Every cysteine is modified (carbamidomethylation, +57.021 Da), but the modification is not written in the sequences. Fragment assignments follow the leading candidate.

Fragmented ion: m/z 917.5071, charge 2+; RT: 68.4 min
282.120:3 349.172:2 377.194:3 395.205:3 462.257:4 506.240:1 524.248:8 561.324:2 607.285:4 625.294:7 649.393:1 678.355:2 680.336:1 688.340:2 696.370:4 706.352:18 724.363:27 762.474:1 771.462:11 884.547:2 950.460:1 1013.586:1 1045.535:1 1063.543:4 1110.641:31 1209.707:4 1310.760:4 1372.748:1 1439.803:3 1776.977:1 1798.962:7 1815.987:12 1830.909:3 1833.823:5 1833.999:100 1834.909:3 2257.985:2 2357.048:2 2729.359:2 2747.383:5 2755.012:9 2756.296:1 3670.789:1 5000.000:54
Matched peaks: 349.172: y3, 462.257: y4, 561.324: y5, 771.462: y7, 884.547: y8, 1013.586: y9, 1110.641: y10, 1209.707: y11, 1310.760: y12, 1439.803: y13, 1776.977: y16, 282.120: b3, 395.205: b4, 524.248: b5, 625.294: b6, 724.363: b7, 950.460: b9, 1063.543: b10, 1372.748: b13, 377.194: b4-H2O, 506.240: b5-H2O, 607.285: b6-H2O, 706.352: b7-H2O, 1045.535: b10-H2O, 696.370: a7, 1833.999: prec, 649.393: internal-PEIPLV
Shortlist:
1) GHSIETVPEIPLVLSDK (confidence 0.99)
PTMs: none
Formula: C82H136N20O27
Calculated monoisotopic mass: 1832.9884 Da
Error: +6.1 ppm
Explained intensity: 69%
Bonds covered: 12 of 16
Residues the ladder does not order: H2-S3, P11-L12, S15-K17

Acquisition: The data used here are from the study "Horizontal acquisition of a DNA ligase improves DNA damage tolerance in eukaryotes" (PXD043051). Derived from Adineta vaga. Sample details: material: whole animal soluble protein extract. Enzymatic digestion was performed using trypsin. Measurements were performed with timsTOF Pro as the instrument.